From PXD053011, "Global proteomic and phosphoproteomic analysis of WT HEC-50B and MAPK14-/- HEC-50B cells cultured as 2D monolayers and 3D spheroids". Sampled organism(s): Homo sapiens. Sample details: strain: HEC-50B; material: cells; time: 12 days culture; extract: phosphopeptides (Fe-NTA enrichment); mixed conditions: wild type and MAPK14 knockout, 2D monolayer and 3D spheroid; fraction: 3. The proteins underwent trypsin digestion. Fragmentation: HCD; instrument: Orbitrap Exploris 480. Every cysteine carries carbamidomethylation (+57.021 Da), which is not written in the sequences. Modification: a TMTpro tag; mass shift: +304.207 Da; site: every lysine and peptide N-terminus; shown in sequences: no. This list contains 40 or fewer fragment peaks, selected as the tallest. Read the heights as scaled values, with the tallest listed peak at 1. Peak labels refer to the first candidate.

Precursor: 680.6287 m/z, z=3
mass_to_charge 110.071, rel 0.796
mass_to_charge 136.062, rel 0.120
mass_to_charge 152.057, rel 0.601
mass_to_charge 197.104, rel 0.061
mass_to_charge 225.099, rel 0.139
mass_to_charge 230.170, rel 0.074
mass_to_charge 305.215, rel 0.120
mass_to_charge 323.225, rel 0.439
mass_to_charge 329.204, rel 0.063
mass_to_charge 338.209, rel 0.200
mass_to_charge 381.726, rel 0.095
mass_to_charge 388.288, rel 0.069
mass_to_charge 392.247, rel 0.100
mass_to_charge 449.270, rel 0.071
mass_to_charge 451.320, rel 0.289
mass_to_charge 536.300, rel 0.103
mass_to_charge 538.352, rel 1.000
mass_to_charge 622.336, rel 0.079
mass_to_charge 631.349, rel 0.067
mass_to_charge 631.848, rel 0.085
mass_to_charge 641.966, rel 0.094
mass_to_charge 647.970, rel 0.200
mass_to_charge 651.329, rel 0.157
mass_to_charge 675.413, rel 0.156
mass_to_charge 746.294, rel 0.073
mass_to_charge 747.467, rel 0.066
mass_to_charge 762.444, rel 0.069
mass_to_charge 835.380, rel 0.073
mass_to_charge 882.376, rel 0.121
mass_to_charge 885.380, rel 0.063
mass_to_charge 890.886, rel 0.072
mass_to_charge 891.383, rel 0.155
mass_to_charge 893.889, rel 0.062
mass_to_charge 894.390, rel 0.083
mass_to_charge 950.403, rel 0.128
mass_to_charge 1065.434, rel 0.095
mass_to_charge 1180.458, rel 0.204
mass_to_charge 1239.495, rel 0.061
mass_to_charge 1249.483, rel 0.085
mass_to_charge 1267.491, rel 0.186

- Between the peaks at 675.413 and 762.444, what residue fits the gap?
  Gap: 87.031 | Match: serine (S) | Residue mass: 87.032

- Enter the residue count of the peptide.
  Number of residues: 13.

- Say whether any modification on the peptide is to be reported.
  Reportable modification: yes; phosphorylation on S5.

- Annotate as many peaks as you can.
  451.320 → y1 +K
538.352 → y2 +S
675.413 → y3 +H
338.209 → y3++
762.444 → y4 +S
381.726 → y4++
392.247 → b1 +S
449.270 → b2 +G
536.300 → b3 +S
651.329 → b4 +D
329.204 → y3-H2O++
835.380 → b6-H3PO4
950.403 → b7-H3PO4
1065.434 → b8-H3PO4
1180.458 → b9-H3PO4
1267.491 → b10-H3PO4
746.294 → b12-H3PO4++
647.970 → precursor-H3PO4+++
197.104 → int(SH-CO)
225.099 → int(SH)
110.071 → immonium H
305.215 → tag ion

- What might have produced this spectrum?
    SGSDS(ph)DDDDSHSK: near certain, 99%